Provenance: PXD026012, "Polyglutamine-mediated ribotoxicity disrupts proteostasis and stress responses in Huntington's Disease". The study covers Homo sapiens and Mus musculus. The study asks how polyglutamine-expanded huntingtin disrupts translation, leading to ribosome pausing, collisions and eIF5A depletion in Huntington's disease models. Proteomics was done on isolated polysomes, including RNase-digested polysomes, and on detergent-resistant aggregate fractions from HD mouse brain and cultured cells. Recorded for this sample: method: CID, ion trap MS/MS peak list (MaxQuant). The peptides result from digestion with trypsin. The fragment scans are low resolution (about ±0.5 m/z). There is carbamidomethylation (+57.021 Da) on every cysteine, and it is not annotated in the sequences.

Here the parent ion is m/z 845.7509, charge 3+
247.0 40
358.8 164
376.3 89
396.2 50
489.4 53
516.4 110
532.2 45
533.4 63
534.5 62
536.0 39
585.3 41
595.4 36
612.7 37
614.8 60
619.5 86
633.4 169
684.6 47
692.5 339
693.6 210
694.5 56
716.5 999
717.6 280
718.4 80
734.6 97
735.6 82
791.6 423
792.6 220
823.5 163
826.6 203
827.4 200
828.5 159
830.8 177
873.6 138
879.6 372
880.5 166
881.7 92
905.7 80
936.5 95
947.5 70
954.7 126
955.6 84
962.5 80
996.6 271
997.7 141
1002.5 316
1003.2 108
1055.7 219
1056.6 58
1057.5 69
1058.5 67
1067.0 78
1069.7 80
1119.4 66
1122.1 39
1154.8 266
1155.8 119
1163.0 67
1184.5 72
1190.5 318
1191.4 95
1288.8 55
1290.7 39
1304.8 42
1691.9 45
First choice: (carb)-LSCQPMLSLDDFQLQPPVTFR, 0.40; alternatively something unlisted, 0.60
Explained peaks:
247.0 40 unassigned
358.8 164 y6++
376.3 89 a3
396.2 50 unassigned
489.4 53 unassigned
516.4 110 unassigned
532.2 45 b4
533.4 63 unassigned
534.5 62 unassigned
536.0 39 unassigned
585.3 41 unassigned
595.4 36 unassigned
612.7 37 unassigned
614.8 60 unassigned
619.5 86 y5
633.4 169 unassigned
684.6 47 unassigned
692.5 339 unassigned
693.6 210 unassigned
694.5 56 unassigned
716.5 999 y6
717.6 280 y6 iso1
718.4 80 unassigned
734.6 97 unassigned
735.6 82 unassigned
791.6 423 unassigned
792.6 220 unassigned
823.5 163 unassigned
826.6 203 y7-H2O
827.4 200 unassigned
828.5 159 unassigned
830.8 177 unassigned
873.6 138 b7
879.6 372 y15-H2O++
880.5 166 unassigned
881.7 92 unassigned
905.7 80 unassigned
936.5 95 unassigned
947.5 70 unassigned
954.7 126 unassigned
955.6 84 unassigned
962.5 80 unassigned
996.6 271 unassigned
997.7 141 unassigned
1002.5 316 y17++
1003.2 108 unassigned
1055.7 219 unassigned
1056.6 58 unassigned
1057.5 69 unassigned
1058.5 67 unassigned
1067.0 78 y18++
1069.7 80 unassigned
1119.4 66 unassigned
1122.1 39 unassigned
1154.8 266 unassigned
1155.8 119 unassigned
1163.0 67 unassigned
1184.5 72 unassigned
1190.5 318 y20++
1191.4 95 unassigned
1288.8 55 unassigned
1290.7 39 unassigned
1304.8 42 unassigned
1691.9 45 b14